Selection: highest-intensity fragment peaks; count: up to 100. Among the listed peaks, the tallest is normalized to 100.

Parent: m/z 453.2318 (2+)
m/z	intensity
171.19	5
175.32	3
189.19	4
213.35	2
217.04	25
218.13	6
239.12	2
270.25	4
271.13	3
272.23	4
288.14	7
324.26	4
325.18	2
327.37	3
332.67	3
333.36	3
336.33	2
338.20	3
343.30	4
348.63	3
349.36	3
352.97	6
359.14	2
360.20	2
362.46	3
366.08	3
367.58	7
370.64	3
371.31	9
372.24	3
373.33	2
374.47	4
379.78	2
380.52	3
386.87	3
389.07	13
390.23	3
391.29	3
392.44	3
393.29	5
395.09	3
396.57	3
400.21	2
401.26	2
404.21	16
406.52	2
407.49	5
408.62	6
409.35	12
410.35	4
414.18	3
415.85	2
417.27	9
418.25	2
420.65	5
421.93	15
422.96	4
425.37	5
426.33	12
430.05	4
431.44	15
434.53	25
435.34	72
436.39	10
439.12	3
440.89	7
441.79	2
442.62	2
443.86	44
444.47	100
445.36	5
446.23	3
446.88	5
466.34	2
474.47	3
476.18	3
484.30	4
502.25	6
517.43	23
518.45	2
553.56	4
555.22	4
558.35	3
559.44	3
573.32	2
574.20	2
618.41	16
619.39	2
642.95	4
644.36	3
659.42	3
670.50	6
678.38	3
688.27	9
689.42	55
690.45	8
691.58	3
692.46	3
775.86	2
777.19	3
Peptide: TDATLADAK [0.99]
Formula: C37H64N10O16
Mass error: -1.2 ppm
Bonds covered: 6 of 8
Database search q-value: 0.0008
Measured neutral mass: 904.449 Da
Annotation: 217.04 [b2] | 288.14 [b3] | 389.07 [b4] | 390.23 [b4 M+1] | 404.21 [y4] | 444.47 [p-18^2] | 502.25 [b5] | 517.43 [y5] | 518.45 [y5 M+1] | 573.32 [b6] | 618.41 [y6] | 619.39 [y6 M+1] | 688.27 [b7] | 689.42 [y7] | 690.45 [y7 M+1]

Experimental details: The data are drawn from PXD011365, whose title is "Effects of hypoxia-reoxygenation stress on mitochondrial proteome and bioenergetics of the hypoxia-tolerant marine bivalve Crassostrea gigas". The sample originates from Magallana gigas. The sample: material: gill mitochondria. The protease used was trypsin. Fragmentation = CID. Fragments were measured at unit resolution, so match them within 0.5 m/z.